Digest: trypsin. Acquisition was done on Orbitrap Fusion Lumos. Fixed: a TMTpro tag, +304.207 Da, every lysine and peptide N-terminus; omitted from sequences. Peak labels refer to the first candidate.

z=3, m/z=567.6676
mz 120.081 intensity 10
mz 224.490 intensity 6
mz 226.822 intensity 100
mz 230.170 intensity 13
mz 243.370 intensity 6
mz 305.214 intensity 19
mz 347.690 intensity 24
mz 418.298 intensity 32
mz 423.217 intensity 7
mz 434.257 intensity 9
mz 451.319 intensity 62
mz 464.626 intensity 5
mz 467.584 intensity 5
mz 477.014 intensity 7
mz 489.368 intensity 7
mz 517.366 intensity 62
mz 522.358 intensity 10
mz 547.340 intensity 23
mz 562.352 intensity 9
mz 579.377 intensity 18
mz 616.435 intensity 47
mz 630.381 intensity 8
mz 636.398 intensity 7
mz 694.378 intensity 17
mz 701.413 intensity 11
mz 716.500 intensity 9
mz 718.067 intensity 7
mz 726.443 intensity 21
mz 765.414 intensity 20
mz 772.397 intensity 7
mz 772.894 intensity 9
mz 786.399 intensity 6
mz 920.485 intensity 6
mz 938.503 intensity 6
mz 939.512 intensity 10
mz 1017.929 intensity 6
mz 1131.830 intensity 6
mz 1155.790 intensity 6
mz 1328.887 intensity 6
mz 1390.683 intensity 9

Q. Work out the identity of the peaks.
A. y1 +K 451.319; y2 +Q 579.377; y3 +F 726.443; b1 +E 434.257; b2 +I 547.340; b3 +M(+15.99) 694.378; b4 +A 765.414; y2-NH3 562.352; b3-CH4SO 630.381; b4-CH4SO 701.413; imm(F) 120.081; whole tag 305.214

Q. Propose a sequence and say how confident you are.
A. EIM(+15.99)APLFQK (prob. 99%)

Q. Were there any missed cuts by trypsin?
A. No site was missed.

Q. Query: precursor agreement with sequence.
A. The theoretical value, m/z 567.6682, yields a relative error of -1.1 ppm.